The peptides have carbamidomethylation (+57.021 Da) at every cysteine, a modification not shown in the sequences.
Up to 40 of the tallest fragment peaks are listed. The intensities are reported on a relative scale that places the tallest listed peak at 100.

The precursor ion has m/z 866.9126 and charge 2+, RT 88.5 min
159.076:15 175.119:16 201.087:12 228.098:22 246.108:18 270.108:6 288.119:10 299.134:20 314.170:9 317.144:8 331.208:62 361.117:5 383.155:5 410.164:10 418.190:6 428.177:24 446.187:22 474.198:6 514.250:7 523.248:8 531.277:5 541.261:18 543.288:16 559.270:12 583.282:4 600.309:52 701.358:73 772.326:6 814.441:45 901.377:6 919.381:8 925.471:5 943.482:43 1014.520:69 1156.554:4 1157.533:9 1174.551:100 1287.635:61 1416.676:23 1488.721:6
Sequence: TGSAELCAEITGPDGVR
Certainty: confident
Modified residues: only the fixed ones
Calculated monoisotopic mass: 1731.8098 Da
Intensity explained: 95%
Backbone bonds with an ion: 13 of 16
Species: Mus musculus
Neutral mass: 1731.811 Da
Residues the ladder does not order: T1-G2, P13-D14, G15-V16
Assignments: y11 at 1174.551 | y7 at 701.358 | y10 at 1014.520 | y3 at 331.208 | y12 at 1287.635 | y6 at 600.309 | y8 at 814.441 | y9 at 943.482 | b5-H2O at 428.177 | y13 at 1416.676 | b5 at 446.187 | b3-H2O at 228.098 | b4-H2O at 299.134 | b6-H2O at 541.261 | b3 at 246.108 | y5 at 543.288 | y1 at 175.119 | b2 at 159.076 | internal AE at 201.087 | b6 at 559.270 | internal SAE at 288.119 | internal AEL at 314.170 | y11-NH3 at 1157.533 | b4 at 317.144 | b9 at 919.381 | internal AELC at 474.198 | a5 at 418.190 | internal GPD at 270.108 | b8-H2O at 772.326 | b9-H2O at 901.377 | a6 at 531.277 | y9-H2O at 925.471 | internal CAE at 361.117 | y6-NH3 at 583.282

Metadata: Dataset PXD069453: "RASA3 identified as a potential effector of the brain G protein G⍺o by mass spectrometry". The sample originates from Mus musculus. Experimental condition: material: whole brain lysate immunoprecipitate; treatment: control IgG IP; extract: gel plug in-gel tryptic digest. Protease used: trypsin. Measured on Q Exactive Plus.